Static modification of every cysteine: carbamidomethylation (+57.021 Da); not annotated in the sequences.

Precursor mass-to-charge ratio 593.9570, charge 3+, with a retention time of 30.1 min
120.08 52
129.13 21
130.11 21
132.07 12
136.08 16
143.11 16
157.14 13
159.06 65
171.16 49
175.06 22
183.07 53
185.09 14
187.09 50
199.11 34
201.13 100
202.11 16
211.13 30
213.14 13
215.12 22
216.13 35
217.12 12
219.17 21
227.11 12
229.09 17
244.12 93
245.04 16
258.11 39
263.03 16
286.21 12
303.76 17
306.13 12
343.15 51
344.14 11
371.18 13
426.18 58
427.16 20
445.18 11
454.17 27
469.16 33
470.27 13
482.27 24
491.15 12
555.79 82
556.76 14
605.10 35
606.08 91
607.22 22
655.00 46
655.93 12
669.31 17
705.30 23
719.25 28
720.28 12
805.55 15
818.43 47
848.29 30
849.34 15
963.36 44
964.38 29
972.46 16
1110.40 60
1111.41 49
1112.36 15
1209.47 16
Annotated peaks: 175.06 = y1 +R; 306.13 = y2 +M; 469.16 = y3 +Y; 606.08 = y4 +H; 303.76 = y4(2+); 719.25 = y5 +I; 848.29 = y6 +E; 963.36 = y7 +D; 482.27 = y7(2+); 1110.40 = y8 +F; 555.79 = y8(2+); 1209.47 = y9 +V; 605.10 = y9(2+); 655.00 = y10(2+) +V; 229.09 = b2 +EV; 454.17 = b4-H2O; 201.13 = a2; 258.11 = a3; 286.21 = b5(2+) or b3; 120.08 = Imm-F; 136.08 = Imm-Y; 159.06 = Imm-W; 470.27 = y3 iso1; 607.22 = y4 iso1; 720.28 = y5 iso1; 849.34 = y6 iso1; 964.38 = y7 iso1; 1111.41 = y8 iso1
Best candidate: EVGWVVFDEIHYMR [99%]
Modifications: none; Formula: C83H118N20O22S; Precursor error: +2.3 ppm; Backbone bonds with an ion: 11 of 13; Protein's organism: Drosophila melanogaster; Observed mass: 1778.849 Da; Order not shown by the fragments: E1-V2, G3-W4

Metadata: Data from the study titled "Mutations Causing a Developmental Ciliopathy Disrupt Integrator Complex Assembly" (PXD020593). Species listed for the study: Drosophila melanogaster and Homo sapiens. Recorded for this sample: strain: S2. Enzyme: trypsin. Recorded on Orbitrap Fusion. Fragment m/z values are accurate only to about 0.5.